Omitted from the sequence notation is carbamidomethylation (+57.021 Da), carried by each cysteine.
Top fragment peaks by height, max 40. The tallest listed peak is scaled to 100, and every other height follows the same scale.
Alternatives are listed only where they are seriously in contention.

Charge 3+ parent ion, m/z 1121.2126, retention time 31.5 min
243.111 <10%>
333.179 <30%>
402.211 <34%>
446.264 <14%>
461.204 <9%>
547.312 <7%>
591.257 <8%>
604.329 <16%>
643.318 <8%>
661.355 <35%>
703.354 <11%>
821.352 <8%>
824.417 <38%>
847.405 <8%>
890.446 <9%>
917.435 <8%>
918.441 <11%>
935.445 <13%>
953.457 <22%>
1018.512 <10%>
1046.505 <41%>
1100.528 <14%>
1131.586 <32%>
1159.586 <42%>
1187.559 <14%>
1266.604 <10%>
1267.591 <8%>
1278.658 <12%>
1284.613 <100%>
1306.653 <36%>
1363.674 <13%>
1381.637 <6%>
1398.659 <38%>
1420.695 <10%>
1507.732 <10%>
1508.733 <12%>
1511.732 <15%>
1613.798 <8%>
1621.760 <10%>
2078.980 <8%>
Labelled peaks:
y3	333.179
y4	446.264
y5	547.312
y6	604.329
y7	661.355
y8	824.417
y9	953.457
y10	1100.528
y11	1187.559
y12	1284.613
y13	1398.659
y14	1511.732
b4	402.211
b7	703.354
b9	847.405
b10	918.441
b11	1046.505
b12	1159.586
b13	1306.653
b14	1363.674
b15	1420.695
b16	1507.732
b17	1621.760
y9-H2O	935.445
y12-H2O	1266.604
y12-NH3	1267.591
y13-NH3	1381.637
b19-NH3^2	917.435
a10	890.446
a11	1018.512
a12	1131.586
a13	1278.658
int. NQ	243.111
int. PSFE	461.204
b16 isotope	1508.733
Best match: SGTRPGFGSAQIFGGSNQTINPSFEYGGTIGEK
Conf.: 0.99
Mods: none
Explained intensity: 95%
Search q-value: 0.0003
From protein: Putative TonB-dependent siderophore receptor (NITMOv2_3447, A0A0K2GG49)
Protein positions: 244-276
Organism: Nitrospira moscoviensis
Residues the ladder does not order: S1-R4, P5-F7, G8-S9, Q18-T19, G31-K33

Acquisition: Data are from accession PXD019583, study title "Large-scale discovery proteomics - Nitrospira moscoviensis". Species: Nitrospira moscoviensis. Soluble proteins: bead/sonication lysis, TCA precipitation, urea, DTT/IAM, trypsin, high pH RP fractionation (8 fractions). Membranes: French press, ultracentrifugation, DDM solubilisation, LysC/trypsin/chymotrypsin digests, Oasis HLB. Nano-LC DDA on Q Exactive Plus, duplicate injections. Conditions of this sample: strain: M-1; genome: NZ_CP011801.1; material: cells; medium: NOB mineral salts medium with nitrite; setting: membrane bioreactor, steady state; extract: membrane protein fraction (DDM solubilised). Peptides were produced with trypsin as the protease.